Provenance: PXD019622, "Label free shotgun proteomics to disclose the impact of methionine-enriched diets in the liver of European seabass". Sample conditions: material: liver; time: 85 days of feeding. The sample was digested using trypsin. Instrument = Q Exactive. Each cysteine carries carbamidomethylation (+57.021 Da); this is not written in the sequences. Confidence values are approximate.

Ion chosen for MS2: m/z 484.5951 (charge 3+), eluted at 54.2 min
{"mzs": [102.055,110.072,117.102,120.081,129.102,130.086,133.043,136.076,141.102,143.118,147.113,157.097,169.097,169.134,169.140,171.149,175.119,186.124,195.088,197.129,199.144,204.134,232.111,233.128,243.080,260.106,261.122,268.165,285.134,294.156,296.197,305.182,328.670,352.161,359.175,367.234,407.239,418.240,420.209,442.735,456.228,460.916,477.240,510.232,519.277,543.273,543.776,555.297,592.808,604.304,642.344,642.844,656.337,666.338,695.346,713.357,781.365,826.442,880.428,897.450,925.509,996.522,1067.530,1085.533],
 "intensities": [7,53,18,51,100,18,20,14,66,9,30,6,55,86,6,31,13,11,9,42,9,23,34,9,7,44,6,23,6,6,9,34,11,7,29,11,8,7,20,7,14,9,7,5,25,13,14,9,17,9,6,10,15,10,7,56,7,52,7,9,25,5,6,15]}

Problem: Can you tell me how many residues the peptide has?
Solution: Peptide length = 14 residues.

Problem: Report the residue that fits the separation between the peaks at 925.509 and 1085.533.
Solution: The gap is 160.024, which matches cysteine (C) with carbamidomethylation, residue mass 160.031.

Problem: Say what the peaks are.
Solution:
129.102,y1-H2O
169.134,internal PV-CO
141.102,a2
713.357,y7
169.097,b2
110.072,imm. H
826.442,y8
260.106,internal VC
197.129,internal PV
305.182,y3
232.111,internal VC-CO
171.149,internal VV-CO
147.113,y1
359.175,internal VVC
519.277,y5
925.509,y9
268.165,b3
204.134,y2
420.209,y4
133.043,imm. C(cam)
130.086,y1-NH3
592.808,y11++
1085.533,y10
656.337,y6
456.228,internal PVVC
543.776,y10++ iso1
543.273,y10++
186.124,y2-H2O
367.234,b4
328.670,y6++
642.844,y12++ iso1
460.916,y13+++
296.197,internal PVV
195.088,internal GH
555.297,internal PVVCV
199.144,internal VV
407.239,internal VLGH
352.161,internal HVD
695.346,y7-H2O
642.344,y12++
294.156,internal GHV
1067.530,y10-H2O

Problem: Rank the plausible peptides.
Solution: APVVCVLGHVDTGK (prob. 99%)